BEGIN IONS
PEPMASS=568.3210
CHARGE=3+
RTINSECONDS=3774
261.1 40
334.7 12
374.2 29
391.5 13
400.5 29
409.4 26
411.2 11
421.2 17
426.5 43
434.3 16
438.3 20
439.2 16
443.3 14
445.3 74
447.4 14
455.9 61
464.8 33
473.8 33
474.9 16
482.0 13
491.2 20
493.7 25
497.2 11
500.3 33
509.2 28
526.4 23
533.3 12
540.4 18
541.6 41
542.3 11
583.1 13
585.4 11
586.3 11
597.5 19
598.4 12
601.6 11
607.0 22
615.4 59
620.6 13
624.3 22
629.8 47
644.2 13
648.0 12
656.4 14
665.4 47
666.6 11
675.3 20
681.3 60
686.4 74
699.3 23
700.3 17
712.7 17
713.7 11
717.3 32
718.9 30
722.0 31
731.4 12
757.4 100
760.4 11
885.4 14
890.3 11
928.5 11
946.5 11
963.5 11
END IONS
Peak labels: 261.1 [y3] | 374.2 [y4] | 438.3 [b4-H2O] | 443.3 [y9^2+] | 445.3 [y5] | 464.8 [b8-H2O^2+] | 473.8 [b8^2+] | 493.7 [y10^2+] | 500.3 [b9-H2O^2+] | 509.2 [b9^2+] | 624.3 [y12^2+] | 629.8 [b11^2+] | 656.4 [b12-H2O^2+] | 665.4 [b12^2+] | 681.3 [y13^2+] | 686.4 [y7] | 699.3 [b6-H2O] | 717.3 [b6] | 722.0 [b13^2+] | 731.4 [y14^2+] | 757.4 [y8] | 946.5 [b8]
Best match: QLTIFNTQAQIAIGGK (99%)
Modifications: none
Explained intensity: 51%
Bond coverage: 10 of 15
Neutral mass: 1701.941 Da
Order not shown by the fragments: Q1-L2, F5-N6, Q10-I11, G14-K16

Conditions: Species in the dataset: Mus musculus and Rattus norvegicus. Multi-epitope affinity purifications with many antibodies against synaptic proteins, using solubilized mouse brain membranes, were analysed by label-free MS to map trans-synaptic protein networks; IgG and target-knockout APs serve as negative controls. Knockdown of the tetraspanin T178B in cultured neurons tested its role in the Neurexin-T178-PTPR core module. Conditions of this sample: material: brain membrane fraction; treatment: affinity purification with anti-NRX3; method: Orbitrap Elite, CID top10. Protease used: trypsin. Low-resolution MS/MS; allow 0.5 m/z on fragment masses.